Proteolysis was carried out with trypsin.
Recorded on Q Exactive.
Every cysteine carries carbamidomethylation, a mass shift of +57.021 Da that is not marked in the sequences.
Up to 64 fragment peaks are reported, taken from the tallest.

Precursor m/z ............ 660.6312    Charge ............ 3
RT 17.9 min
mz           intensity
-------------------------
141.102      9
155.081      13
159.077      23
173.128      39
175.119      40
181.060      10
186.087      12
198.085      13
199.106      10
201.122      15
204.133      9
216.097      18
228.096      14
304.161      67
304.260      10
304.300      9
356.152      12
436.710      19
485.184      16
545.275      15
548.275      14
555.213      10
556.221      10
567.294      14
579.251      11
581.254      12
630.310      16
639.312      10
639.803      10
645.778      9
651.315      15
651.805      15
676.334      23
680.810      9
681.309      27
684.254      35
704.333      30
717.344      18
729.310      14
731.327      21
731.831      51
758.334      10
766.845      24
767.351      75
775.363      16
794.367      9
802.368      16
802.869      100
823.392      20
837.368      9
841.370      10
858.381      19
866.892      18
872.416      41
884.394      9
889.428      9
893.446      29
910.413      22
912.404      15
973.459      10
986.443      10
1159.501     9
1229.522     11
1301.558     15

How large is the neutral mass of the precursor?
Result 1978.872 Da; calc: (m/z − 1.00728) × 3.

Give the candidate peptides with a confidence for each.
SSHGDAEPPETPAGQAGSER, probability 99%

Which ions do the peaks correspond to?
304.161 y2, 872.416 y9, 175.119 y1, 684.254 b7, 704.333 y7, 766.845 b16²⁺, 731.327 b15²⁺, 436.710 y9²⁺, 216.097 y4-NH3²⁺, 775.363 y8, 758.334 y8-NH3, 555.213 b6, 973.459 y10, 639.803 y13-H2O²⁺

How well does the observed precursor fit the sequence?
Expected m/z 660.6278; deviation +5.1 ppm.

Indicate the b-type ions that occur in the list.
b6, b7, b15 and b16.